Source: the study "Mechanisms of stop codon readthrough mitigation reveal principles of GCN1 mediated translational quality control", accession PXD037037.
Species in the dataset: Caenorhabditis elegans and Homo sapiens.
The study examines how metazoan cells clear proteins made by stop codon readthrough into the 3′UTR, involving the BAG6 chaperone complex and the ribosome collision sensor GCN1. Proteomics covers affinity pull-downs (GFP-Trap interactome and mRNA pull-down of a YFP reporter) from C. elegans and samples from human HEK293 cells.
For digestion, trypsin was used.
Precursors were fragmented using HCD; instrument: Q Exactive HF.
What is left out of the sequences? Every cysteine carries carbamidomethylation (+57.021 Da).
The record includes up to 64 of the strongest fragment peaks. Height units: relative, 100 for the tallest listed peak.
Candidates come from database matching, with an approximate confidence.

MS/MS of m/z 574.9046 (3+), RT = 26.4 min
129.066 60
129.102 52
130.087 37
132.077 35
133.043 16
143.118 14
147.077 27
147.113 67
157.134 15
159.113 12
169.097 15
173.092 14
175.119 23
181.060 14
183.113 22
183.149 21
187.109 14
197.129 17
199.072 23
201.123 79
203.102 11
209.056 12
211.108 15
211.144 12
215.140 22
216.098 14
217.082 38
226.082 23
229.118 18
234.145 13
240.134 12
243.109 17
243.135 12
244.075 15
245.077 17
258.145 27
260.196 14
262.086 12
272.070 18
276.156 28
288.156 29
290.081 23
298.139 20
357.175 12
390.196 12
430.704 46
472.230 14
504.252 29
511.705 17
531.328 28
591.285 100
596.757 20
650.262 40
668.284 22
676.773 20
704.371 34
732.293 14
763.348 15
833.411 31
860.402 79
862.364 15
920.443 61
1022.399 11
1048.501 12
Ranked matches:
- NQQCGLCGHYDNEK (99%)
Modified residues: only the fixed ones; Chemical formula: C68H103N23O26S2; Monoisotopic mass: 1721.6886 Da; Precursor mass error: +2.0 ppm; Explained intensity: 25%; Cleavages seen: 9 of 13; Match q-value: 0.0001; Protein's organism: Caenorhabditis elegans; Order not shown by the fragments: N1-Q2, G5-L6, G8-H9, Y10-D11
Labelled peaks:
129.066 60 ?
129.102 52 y1-H2O
130.087 37 y1-NH3
132.077 35 ?
133.043 16 imm(C(cam))
143.118 14 ?
147.077 27 ?
147.113 67 y1
157.134 15 ?
159.113 12 ?
169.097 15 ?
173.092 14 ?
175.119 23 ?
181.060 14 ?
183.113 22 ?
183.149 21 ?
187.109 14 ?
197.129 17 ?
199.072 23 ?
201.123 79 ?
203.102 11 ?
209.056 12 ?
211.108 15 ?
211.144 12 ?
215.140 22 ?
216.098 14 ?
217.082 38 ?
226.082 23 b2-NH3
229.118 18 ?
234.145 13 ?
240.134 12 ?
243.109 17 b2
243.135 12 ?
244.075 15 ?
245.077 17 ?
258.145 27 y2-H2O
260.196 14 ?
262.086 12 ?
272.070 18 ?
276.156 28 y2
288.156 29 ?
290.081 23 ?
298.139 20 ?
357.175 12 ?
390.196 12 y3
430.704 46 ?
472.230 14 ?
504.252 29 ?
511.705 17 y8++
531.328 28 ?
591.285 100 ?
596.757 20 y10++
650.262 40 ?
668.284 22 y5
676.773 20 y11++
704.371 34 ?
732.293 14 y12-NH3++
763.348 15 ?
833.411 31 ?
860.402 79 ?
862.364 15 y7
920.443 61 ?
1022.399 11 y8
1048.501 12 ?